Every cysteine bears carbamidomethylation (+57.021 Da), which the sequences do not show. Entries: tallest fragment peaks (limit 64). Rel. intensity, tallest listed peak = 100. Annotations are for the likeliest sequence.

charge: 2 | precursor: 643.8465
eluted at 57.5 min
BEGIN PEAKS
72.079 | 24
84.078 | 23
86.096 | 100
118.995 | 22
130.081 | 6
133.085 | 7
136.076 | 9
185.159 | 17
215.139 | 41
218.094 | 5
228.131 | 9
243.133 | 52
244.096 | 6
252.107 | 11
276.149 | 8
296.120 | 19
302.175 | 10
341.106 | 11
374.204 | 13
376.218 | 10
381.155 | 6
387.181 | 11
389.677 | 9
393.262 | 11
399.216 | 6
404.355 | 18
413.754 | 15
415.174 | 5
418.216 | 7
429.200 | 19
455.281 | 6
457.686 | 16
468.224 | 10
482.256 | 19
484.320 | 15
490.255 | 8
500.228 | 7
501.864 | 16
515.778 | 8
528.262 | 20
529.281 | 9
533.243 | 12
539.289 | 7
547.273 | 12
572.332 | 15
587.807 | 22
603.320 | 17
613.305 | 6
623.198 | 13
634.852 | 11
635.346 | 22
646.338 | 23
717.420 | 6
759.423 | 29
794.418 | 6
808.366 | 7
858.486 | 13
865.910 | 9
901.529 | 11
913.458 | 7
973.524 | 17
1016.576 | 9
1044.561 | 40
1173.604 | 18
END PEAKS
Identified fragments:
  646.338 y6
  759.423 y7
  858.486 y8
  973.524 y9
  1044.561 y10
  1173.604 y11
  243.133 b2
  429.200 b4
  528.262 b5
  215.139 a2
  634.852 prec-H2O²⁺
  72.079 immonium V
  86.096 immonium L/I
Best match: LEADVILDEAAK, 99%
Modified residues: none
Elemental formula: C56H95N13O21
Calculated monoisotopic mass: 1285.6765 Da
Precursor error: +1.5 ppm
Share of listed intensity explained: 42%
Bond coverage: 6 of 11
Protein match: DJ-1/PfpI domain-containing protein (L484_018673, W9S9W0)
Location: 260-271
Order taken from the database: L7-K12

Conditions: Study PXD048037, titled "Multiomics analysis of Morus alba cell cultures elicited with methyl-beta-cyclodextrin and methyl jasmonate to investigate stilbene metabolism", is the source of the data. In terms of species, the sample is from Morus alba. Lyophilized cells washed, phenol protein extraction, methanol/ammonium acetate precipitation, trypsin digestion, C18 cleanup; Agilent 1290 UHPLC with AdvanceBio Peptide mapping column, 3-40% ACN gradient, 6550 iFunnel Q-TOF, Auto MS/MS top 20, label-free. Experimental condition: material: suspension culture cells; extract: total protein, phenol extraction, tryptic digest; time: 24 h. Proteolytic enzyme: trypsin. Spectra from 6550 iFunnel Q-TOF LC/MS, fragmentation method CID.